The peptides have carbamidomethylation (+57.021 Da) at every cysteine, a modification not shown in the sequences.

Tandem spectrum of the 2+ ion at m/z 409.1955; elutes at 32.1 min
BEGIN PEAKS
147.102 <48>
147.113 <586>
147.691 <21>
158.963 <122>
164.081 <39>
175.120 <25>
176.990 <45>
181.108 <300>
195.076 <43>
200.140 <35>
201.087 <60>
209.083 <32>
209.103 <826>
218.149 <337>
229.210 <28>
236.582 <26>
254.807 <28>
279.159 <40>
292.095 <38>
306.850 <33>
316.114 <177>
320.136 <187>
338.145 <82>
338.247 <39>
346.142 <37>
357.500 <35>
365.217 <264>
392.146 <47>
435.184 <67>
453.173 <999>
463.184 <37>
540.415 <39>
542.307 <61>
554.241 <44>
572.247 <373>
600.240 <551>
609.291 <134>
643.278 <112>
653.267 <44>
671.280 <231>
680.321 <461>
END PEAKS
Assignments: 147.113 y(1), 218.149 y(2), 365.217 y(3), 609.291 y(5), 680.321 y(6), 209.103 b(2), 338.145 b(3), 453.173 b(4), 600.240 b(5), 671.280 b(6), 200.140 y(2)-18, 320.136 b(3)-18, 653.267 b(6)-18, 181.108 a(2), 572.247 a(5), 643.278 a(6), 201.087 AE internal, 316.114 AED internal, 392.146 EDF internal, 463.184 AEDF internal
Peptide: HAEDFAK
How sure: 0.99
Monoisotopic mass: 816.3766 Da
Mass error: -0.2 ppm
Protein: Uncharacterized protein (Bd2386, Q6MKK2)
Observed mass: 816.376 Da
Residues the ladder does not order: none

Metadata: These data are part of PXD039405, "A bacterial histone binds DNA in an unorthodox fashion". Sample conditions: organism: Bdellovibrio bacteriovorus; material: cells; extract: whole cell extract; method: Q Exactive, HCD, 120 min gradient. For digestion, trypsin was used. Which fragmentation method? HCD.